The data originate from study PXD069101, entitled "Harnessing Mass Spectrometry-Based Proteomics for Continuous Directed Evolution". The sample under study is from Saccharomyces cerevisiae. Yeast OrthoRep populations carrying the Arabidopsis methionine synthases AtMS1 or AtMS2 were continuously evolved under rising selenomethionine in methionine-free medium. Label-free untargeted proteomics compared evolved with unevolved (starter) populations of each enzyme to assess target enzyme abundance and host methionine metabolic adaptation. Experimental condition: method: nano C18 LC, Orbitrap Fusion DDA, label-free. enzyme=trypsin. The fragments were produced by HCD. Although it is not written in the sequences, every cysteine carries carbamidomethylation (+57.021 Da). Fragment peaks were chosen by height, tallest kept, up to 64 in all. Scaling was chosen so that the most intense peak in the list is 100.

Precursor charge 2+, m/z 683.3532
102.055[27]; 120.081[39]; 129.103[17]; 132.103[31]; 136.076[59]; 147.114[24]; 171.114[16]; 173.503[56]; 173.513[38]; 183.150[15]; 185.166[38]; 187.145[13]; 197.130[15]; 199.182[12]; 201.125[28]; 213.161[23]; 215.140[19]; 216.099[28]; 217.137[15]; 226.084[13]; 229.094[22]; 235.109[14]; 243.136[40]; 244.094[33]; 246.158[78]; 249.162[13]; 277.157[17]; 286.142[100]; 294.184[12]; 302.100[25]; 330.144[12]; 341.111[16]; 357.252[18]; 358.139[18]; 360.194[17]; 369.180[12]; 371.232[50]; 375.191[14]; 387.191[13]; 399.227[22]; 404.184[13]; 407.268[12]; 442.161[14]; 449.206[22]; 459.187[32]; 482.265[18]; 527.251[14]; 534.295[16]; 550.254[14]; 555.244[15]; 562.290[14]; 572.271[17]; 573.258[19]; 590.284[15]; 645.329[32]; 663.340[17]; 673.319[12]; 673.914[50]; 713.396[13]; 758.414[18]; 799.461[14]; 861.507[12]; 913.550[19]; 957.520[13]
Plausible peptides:
1. LGDIYTLTNNEL, 0.99
Modified residues: none; Calculated monoisotopic mass: 1364.6824 Da; Matched intensity: 39%; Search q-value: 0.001; Order not shown by the fragments: L1-G2, T8-N9, N10-E11
Explained peaks: y1 at 132.103; y3 at 375.191; y5 at 590.284; b2 at 171.114; b3 at 286.142; b4 at 399.227; b5 at 562.290; b6 at 663.340; y2-H2O at 243.136; y5-H2O at 572.271; y5-NH3 at 573.258; b6-H2O at 645.329; b7-H2O at 758.414; a4 at 371.232; a5 at 534.295; internal TNN at 330.144; internal NNE at 358.139; internal GDIY at 449.206; internal TNNE at 459.187; immonium E at 102.055; immonium Y at 136.076